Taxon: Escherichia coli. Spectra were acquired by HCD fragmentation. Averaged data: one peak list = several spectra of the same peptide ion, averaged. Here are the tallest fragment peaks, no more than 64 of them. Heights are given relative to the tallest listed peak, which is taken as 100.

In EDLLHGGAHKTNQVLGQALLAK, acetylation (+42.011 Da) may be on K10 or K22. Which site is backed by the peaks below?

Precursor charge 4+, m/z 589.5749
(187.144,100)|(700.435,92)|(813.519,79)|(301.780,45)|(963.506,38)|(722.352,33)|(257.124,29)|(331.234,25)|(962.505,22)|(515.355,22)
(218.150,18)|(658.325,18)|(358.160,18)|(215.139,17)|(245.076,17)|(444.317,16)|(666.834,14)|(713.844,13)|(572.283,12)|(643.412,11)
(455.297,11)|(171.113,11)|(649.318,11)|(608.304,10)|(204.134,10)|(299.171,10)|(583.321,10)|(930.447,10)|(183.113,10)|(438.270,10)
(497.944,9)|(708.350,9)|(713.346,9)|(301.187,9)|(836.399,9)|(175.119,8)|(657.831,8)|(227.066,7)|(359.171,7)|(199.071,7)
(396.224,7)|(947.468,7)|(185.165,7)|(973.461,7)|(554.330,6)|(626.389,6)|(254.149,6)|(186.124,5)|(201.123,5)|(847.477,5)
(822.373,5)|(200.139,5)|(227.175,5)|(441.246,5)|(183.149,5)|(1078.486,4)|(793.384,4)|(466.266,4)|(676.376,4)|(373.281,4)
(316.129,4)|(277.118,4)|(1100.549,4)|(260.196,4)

The residue carrying it is K10: EDLLHGGAHK[Acetyl]TNQVLGQALLAK. Modification at K10 explains y3 at 331.234, y7 at 700.435 and y8 at 813.519; modification at K22 does not.

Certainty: high, 99%
What each peak is: {"700.44": "y7", "813.52": "y8", "722.35": "b7", "257.12": "internal-GQA", "331.23": "y3", "515.36": "y5", "218.15": "y2", "658.33": "b12++", "358.16": "b3", "245.08": "b2", "444.32": "y4", "713.84": "b13-NH3++", "643.41": "y6", "171.11": "internal-LG", "649.32": "b12-H2O++", "608.30": "b5", "299.17": "internal-LGQ", "930.45": "b9", "713.35": "b13-H2O++", "227.07": "b2-H2O", "359.17": "b3 13C", "626.39": "y6-NH3", "201.12": "y2-NH3", "200.14": "y2-H2O", "227.18": "internal-LL", "793.38": "b8", "1100.55": "b10"}